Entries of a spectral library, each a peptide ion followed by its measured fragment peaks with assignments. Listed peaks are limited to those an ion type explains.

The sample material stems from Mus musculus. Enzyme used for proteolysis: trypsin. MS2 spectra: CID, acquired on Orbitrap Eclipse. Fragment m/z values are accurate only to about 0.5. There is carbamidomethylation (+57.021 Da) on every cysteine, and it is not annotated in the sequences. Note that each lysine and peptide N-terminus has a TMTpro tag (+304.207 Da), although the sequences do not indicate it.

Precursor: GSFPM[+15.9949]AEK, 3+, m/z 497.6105
326.3 5 y3(2+)
347.2 4 b4(2+)
420.8 30 b5(2+)
439.2 11 y5-H2O(2+)
447.4 2 b6-H2O(2+)
448.4 100 y5(2+)
451.3 39 y1
452.5 4 y1 iso1
456.2 29 b6(2+)
520.9 46 b7(2+)
580.5 23 y2
596.4 67 b3
651.4 12 y3
652.4 3 y3 iso1
840.5 5 b5
Certainty: 99%

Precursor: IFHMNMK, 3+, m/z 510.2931
351.8 100 b3(2+)
414.6 11 y4(2+)
417.4 33 b4(2+)
451.4 59 y1
474.4 95 b5(2+)
482.7 15 y5(2+)
504.5 83 precursor-H2O(3+)
540.1 21 b6(2+)
565.3 34 b2
566.4 15 b2 iso1
582.4 33 y2
678.4 14 y3-H2O
679.6 8 y3-H2O iso1
696.6 64 y3
702.4 36 b3
827.4 14 y4
Certainty: 99%

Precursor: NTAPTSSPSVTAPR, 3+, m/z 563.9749
296.3 13 b3(2+)
343.2 4 y3
364.4 41 y7(2+)
395.5 14 b5(2+)
407.7 10 y8(2+)
444.3 15 y4
451.2 6 y9(2+)
473.3 100 b7-H2O(2+)
482.3 22 b7(2+)
520.2 7 b2
541.6 32 y11-H2O(2+) or y11-NH3(2+)
543.4 10 y5
550.3 100 y11(2+)
558.1 20 precursor-H2O(3+)
591.3 95 b3
592.2 10 b3 iso1
624.0 4 b10(2+)
630.4 7 y6
674.4 16 b11(2+)
700.9 17 b12-H2O(2+)
709.8 15 b12(2+)
727.5 69 y7
728.6 16 y7 iso1
814.4 12 y8
963.6 16 b7
964.6 4 b7 iso1
1099.8 17 y11
Certainty: 99%

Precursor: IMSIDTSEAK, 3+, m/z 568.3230
432.9 4 b5(2+)
451.3 62 y1
452.4 7 y1 iso1
483.2 20 b6(2+)
517.9 29 b7-H2O(2+)
521.4 2 a2
522.4 60 y2
523.5 7 y2 iso1
526.9 12 b7(2+)
549.2 4 b2
582.4 69 b8-H2O(2+)
591.4 20 b8(2+)
627.0 100 b9(2+)
651.4 9 y3
652.3 2 y3 iso1
738.4 3 y4
749.4 5 b4
750.3 3 b4 iso1
965.6 6 b6
966.7 2 b6 iso1
Certainty: 99%

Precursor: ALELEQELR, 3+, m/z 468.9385
175.1 12 y1
273.3 10 y4(2+)
288.2 13 y2
337.9 18 y5(2+)
366.3 58 b4(2+)
376.2 7 b1
394.4 57 y6(2+)
417.2 29 y3
418.2 6 y3 iso1
430.8 86 b5(2+)
489.3 22 b2
490.3 3 b2 iso1
494.9 13 b6(2+)
545.2 65 y4
546.1 21 y4 iso1
559.8 15 b7(2+)
615.8 22 b8(2+)
618.5 100 b3
674.4 42 y5
675.5 5 y5 iso1
731.6 41 b4
787.4 15 y6
788.3 3 y6 iso1
860.4 8 b5
Certainty: 99%